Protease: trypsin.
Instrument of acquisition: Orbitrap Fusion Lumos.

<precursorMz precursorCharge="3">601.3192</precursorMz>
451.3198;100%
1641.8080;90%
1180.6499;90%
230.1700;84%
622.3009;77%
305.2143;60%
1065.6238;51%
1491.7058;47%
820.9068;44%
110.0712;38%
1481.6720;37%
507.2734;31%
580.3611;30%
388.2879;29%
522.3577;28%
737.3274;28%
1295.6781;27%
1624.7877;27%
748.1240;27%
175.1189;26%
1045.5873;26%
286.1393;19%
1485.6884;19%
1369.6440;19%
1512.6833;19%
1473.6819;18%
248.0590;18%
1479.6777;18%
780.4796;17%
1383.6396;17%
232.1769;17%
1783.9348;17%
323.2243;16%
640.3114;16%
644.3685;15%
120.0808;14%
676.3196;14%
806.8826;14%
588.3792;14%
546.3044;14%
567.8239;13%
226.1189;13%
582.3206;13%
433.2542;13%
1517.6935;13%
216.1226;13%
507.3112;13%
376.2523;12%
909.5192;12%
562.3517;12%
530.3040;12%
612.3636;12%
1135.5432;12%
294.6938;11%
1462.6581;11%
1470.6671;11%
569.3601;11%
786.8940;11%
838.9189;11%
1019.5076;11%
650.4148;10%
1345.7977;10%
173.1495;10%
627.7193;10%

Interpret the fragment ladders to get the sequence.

With a charge of 3+, the precursor at m/z 601.3192 amounts to 1800.936 Da as a neutral molecule.

Series: y; read from: C-terminus; start: water plus a proton (19.018):
y1 451.3198: +432.3020 = K(+304.21)
y2 580.3611: +129.0413 = E
y4 780.4796: +200.1185 = maybe L/I + S, or T + V; order not shown
y5 909.5192: +129.0396 = E
y6 1065.6238: +156.1046 = R
y7 1180.6499: +115.0261 = maybe D
y8 1295.6781: +115.0282 = D
Remaining mass between the last y ion and MH+: 506.26 = maybe A + M, or C + V, or D + S, after taking off the terminal +304.21; order not shown

b-ion series, N-terminus onward, starting at 1.007 (a proton):
b2 507.2734: +506.2661 = maybe A + M, or C + V, or D + S, after taking off the terminal +304.21; order not shown
b3 622.3009: +115.0275 = D
b4 737.3274: +115.0265 = maybe D

From these steps alone: [506.2661 Da]D[115.0265 Da]RE[200.1185 Da]EK(tmtpro).

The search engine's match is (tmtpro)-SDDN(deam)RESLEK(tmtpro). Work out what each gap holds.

- (tmtpro)-SD: calculated 506.266, observed 506.2661
- N(deam): calculated 115.027, observed 115.0265
- SL: calculated 200.116, observed 200.1185
The peptide's calculated mass is 1800.935 Da.

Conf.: very strong
Assigned peaks:
451.3198 → y1
580.3611 → y2
780.4796 → y4
909.5192 → y5
1065.6238 → y6
1180.6499 → y7
1295.6781 → y8
507.2734 → b2
622.3009 → b3
737.3274 → b4
676.3196 → b9(2+)
562.3517 → y2-H2O
582.3206 → y7-NH3(2+)
305.2143 → cleaved tag